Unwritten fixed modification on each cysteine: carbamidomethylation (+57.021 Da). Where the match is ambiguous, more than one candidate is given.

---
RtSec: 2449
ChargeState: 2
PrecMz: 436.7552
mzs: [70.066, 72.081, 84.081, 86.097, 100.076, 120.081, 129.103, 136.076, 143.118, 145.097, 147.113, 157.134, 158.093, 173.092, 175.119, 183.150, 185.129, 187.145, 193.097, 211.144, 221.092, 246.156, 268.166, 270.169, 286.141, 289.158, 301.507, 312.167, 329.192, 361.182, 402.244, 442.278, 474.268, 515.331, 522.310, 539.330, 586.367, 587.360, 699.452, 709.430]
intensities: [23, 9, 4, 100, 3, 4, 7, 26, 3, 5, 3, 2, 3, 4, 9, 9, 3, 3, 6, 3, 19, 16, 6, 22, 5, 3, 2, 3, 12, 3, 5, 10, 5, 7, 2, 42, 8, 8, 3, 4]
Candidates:
* YGLPLGPR (firm, 99%)
Elemental formula: C41H65N11O10; Intensity explained: 71%; Backbone bonds with an ion: 6 of 7; Protein match: NAD(P)/FAD-dependent oxidoreductase (OGH68_14210, A0ABY6I8F8); Location: 278-285; Taxon: Streptomyces peucetius
Annotation:
imm P	70.066
imm L/I	86.097
imm Y	136.076
y1-NH3	158.093
y1	175.119
internal LP-CO	183.150
a2	193.097
internal LP	211.144
b2	221.092
internal GLP	268.166
y5(2+)	270.169
y3-NH3	312.167
y3	329.192
y4	442.278
y5	539.330
y7	709.430

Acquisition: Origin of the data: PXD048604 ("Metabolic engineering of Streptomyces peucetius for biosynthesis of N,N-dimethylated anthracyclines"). Derived from Streptomyces peucetius subsp. caesius. The enzyme used for digestion was trypsin. Recorded with HCD fragmentation (instrument: Q Exactive HF).